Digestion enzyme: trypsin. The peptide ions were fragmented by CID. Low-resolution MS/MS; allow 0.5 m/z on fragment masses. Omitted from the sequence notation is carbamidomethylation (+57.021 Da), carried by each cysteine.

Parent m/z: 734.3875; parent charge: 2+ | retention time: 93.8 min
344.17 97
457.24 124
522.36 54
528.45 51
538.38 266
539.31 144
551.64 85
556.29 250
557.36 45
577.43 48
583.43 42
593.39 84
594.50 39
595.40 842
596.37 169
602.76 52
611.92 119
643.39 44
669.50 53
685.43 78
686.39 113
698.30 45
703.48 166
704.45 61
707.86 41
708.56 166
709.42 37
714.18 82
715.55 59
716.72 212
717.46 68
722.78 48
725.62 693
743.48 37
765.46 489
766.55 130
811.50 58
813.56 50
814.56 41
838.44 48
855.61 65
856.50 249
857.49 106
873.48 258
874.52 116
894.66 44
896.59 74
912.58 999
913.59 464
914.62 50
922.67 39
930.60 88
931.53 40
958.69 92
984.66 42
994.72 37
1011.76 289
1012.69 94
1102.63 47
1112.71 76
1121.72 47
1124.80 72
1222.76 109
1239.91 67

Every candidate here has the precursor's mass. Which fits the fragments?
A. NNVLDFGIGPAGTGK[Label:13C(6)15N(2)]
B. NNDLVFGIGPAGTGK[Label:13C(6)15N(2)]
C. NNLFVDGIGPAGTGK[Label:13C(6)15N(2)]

Answer: B, NNDLVFGIGPAGTGK[Label:13C(6)15N(2)].

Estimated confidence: 99%
Fragment annotation: b3 = 344.17; b4 = 457.24; a5 = 528.45; y6 = 538.38; b5 = 556.29; b5 isotope = 557.36; y7-H2O = 577.43; y7 = 595.40; y7 isotope = 596.37; b6-H2O = 685.43; b6-NH3 = 686.39; b6 = 703.48; b6 isotope = 704.45; y8 = 708.56; y8 isotope = 709.42; precursor-H2O++ = 725.62; b7-NH3 = 743.48; y9 = 765.46; y9 isotope = 766.55; b8-H2O = 855.61; b8-NH3 = 856.50; b8-NH3 isotope = 857.49; b8 = 873.48; b8 isotope = 874.52; y10 = 912.58; y10 isotope = 913.59; b9 = 930.60; b9 isotope = 931.53; y11 = 1011.76; y11 isotope = 1012.69; y12 = 1124.80; y13-NH3 = 1222.76